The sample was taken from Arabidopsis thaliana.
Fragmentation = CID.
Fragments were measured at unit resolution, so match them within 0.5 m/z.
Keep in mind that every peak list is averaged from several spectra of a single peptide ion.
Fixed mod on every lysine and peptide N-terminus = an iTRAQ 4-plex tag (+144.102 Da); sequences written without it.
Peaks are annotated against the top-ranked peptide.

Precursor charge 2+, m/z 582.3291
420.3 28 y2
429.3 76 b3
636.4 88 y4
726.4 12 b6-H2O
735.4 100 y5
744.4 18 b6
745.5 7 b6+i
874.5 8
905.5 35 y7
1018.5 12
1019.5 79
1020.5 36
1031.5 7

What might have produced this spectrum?
NAVVSEEK
Posterior probability: 99%

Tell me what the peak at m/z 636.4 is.
The peak at m/z 636.4 comes from y4, that is, the last 4 residues (SEEK), charge 1+.

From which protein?
ATP-dependent zinc metalloprotease FTSH 5, chloroplastic (FTSH5, Q9FH02), residues 498 to 505 (shared; other genes: 1).

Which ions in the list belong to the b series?
b3 and b6.